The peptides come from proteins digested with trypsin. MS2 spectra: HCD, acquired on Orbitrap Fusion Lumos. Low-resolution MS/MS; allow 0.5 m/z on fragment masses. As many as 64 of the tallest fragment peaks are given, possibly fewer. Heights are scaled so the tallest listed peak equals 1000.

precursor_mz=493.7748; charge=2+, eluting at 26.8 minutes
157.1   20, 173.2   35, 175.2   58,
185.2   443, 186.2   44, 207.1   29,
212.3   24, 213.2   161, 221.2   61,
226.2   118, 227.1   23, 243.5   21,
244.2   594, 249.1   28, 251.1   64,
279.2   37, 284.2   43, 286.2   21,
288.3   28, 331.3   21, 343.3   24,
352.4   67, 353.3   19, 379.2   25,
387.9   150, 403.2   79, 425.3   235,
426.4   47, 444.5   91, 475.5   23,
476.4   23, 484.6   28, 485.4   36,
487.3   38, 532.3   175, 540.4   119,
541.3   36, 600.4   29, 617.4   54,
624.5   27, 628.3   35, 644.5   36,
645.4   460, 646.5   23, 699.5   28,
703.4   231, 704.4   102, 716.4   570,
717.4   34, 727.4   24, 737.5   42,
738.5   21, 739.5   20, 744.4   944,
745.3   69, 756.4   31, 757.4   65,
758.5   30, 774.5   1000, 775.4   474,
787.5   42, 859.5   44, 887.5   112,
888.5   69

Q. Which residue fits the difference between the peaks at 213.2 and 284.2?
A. The spacing comes out at 71.0. That corresponds to alanine (A), residue mass 71.0.

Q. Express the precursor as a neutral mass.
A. 985.535 Da, from (m/z − 1.00728) × 2.

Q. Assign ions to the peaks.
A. 774.5 y6, 775.4 y6 isotope, 185.2 a2, 425.3 y3, 703.4 y5, 213.2 b2, 387.9 y6^2, 540.4 y4, 887.5 y7, 704.4 y5 isotope, 444.5 y7^2, 888.5 y7 isotope, 757.4 y6-17, 175.2 y1, 426.4 y3 isotope, 284.2 b3, 541.3 y4 isotope, 756.4 y6-18, 758.5 y6-17 isotope, 699.5 b6, 288.3 y2, 157.1 y1-18

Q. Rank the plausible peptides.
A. VIAYDHLR
Estimated confidence: almost certain, 99%